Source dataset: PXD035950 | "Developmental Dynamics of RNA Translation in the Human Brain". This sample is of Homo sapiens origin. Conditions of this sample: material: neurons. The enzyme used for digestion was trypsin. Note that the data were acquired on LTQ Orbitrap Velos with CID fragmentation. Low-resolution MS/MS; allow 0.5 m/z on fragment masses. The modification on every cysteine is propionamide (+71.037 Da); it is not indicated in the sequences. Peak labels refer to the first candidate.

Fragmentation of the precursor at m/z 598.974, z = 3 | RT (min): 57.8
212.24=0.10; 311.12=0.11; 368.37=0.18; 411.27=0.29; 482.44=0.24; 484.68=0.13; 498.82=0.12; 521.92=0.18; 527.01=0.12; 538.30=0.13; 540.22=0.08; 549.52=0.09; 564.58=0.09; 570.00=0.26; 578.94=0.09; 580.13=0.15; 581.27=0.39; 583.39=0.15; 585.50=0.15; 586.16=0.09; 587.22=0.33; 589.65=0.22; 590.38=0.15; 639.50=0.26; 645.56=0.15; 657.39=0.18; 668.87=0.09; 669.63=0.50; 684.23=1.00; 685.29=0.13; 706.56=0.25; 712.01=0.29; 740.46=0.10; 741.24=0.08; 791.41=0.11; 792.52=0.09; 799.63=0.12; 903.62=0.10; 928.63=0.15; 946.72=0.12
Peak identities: 482.44 (y4); 583.39 (y5 +T); 799.63 (y7 +TD); 946.72 (y8 +M(ox)); 578.94 (y10++ +PI); 684.23 (y12++ +PN); 639.50 (b6); 498.82 (b9++ +PIM(ox)); 549.52 (b10++ +T); 657.39 (b12++ +DT); 368.37 (y3-NH3); 411.27 (b4-NH3)
Leading candidate: KSPDPNPIM(ox)TDTPIPR
Est. probability: 99%
PTMs: oxidation on M9
Formula: C77H127N21O26S
Bond coverage: 7 of 15
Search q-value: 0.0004
Source protein: Neogenin (NEO1, Q92859)
Organism: Homo sapiens
Residues the ladder does not order: K1-D4, P5-N6, P7-I8, P13-R16